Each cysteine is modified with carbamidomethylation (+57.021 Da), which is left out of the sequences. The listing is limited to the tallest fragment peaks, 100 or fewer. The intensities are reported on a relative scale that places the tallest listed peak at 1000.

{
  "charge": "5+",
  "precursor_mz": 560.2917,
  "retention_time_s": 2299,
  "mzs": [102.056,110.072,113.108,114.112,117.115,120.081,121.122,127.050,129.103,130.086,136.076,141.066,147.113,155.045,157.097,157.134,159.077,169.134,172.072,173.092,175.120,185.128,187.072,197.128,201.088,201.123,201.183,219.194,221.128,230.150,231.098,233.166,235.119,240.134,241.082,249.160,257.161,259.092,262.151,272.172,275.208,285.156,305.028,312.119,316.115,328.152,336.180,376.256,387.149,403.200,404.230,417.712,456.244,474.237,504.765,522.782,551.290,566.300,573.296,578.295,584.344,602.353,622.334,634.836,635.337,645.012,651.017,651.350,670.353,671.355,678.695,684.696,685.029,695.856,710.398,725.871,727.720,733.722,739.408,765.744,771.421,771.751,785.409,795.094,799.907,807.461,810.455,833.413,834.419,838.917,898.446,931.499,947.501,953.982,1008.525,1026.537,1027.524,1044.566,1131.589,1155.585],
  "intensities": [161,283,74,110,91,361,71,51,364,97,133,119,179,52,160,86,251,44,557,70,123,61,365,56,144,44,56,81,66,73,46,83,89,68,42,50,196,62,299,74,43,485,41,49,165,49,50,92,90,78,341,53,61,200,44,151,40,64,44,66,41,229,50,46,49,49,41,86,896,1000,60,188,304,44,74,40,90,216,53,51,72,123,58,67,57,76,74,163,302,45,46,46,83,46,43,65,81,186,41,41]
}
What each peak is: imm E (102.056), imm H (110.072), imm F (120.081), a2 (129.103), y1-NH3 (130.086), y1 (147.113), b2 (157.097), y2 (275.208), GEE internal (316.115), PET internal (328.152), y3 (376.256), GEEA internal (387.149), PETK internal (456.244), y9 2+ (522.782), y10 2+ (566.300), y5-H2O (584.344), y5 (602.353), y11 2+ (634.836), y11 2+ isotope (635.337), y18 3+ (651.017), y18 3+ isotope (651.350), y12 2+ (670.353), y19 3+ (684.696), y19 3+ isotope (685.029), y20 3+ (733.722), y6 (739.408), y21 3+ (771.421), y21 3+ isotope (771.751), y22 3+ (795.094), y7 (810.455), y8 (947.501), y19 2+ (1026.537), y9-NH3 (1027.524), y9 (1044.566), y10 (1131.589)
Best match: VGEEALFTSGRPLTAHSPHAHPETKK (near certain, 99%)
Modifications: none; Elemental formula: C123H193N37O38; Cleavages seen: 17 of 25

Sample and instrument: The sample was taken from Homo sapiens. Recorded for this sample: material: kidney tissue; method: LC-MS/MS, Q Exactive HF. Digestion enzyme: trypsin. The spectra were recorded with HCD fragmentation.